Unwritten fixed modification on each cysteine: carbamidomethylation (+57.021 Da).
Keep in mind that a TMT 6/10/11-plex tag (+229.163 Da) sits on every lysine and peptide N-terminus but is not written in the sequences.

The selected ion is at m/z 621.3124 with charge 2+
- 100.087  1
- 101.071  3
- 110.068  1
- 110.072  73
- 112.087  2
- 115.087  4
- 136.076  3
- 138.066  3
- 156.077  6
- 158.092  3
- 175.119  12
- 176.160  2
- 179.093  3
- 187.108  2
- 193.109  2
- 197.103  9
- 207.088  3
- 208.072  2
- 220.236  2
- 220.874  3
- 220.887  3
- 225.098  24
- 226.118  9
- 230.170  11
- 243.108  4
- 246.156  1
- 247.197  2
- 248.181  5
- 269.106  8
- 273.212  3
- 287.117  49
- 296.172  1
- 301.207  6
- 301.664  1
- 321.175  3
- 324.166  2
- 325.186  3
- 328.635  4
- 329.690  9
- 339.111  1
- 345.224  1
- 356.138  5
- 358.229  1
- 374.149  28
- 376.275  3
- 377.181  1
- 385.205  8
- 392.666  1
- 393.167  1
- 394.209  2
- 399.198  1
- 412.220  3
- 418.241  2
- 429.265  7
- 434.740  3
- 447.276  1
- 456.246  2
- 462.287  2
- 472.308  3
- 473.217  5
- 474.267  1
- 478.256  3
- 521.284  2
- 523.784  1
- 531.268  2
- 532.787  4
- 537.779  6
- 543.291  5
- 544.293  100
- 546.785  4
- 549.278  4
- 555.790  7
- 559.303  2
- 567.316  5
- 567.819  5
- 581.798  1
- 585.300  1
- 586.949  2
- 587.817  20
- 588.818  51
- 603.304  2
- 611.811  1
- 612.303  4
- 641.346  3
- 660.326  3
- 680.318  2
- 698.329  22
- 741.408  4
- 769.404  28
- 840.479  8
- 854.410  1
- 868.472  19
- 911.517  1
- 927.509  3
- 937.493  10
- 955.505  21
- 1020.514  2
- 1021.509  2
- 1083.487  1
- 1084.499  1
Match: AQDPQVSHM
Certainty: 0.99
Modifications: only the fixed ones
Calculated mass: 1240.6073 Da
Precursor mass error: +2.4 ppm
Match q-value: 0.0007
Peptide ends: one end was not made by the enzyme
Order not fixed by the main ion series: none
Fragment ions: b(3) 544.293; imm. H 110.072; y(2) 287.117; y(3) 374.149; b(5) 769.404; int. SH 225.098; y(6) 698.329; b(7) 955.505; b(6) 868.472; intact tag 230.170; b(7)-H2O 937.493; int. SH-CO 197.103; int. PQ 226.118; y(2)-H2O 269.106; a(6) 840.479; b(2) 429.265; b(8)-H2O 2+ 537.779; b(1) 301.207; y(4) 473.217; y(3)-H2O 356.138; b(8) 2+ 546.785; a(5) 741.408; int. PQVSH 549.278; p-H2O 2+ 612.303; a(7) 927.509; b(4) 641.346; int. SH-H2O 207.088; a(1) 273.212; int. PQVS 412.220; int. PQV 325.186; imm. Q 101.071; int. VS 187.108; y(6)-H2O 680.318; int. VSH 324.166

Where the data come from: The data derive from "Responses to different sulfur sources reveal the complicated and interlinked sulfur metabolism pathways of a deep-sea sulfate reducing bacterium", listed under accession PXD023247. Organism of origin: Oceanidesulfovibrio marinus. The digestion used trypsin. Instrument used: Q Exactive Plus. Fragmentation used: HCD.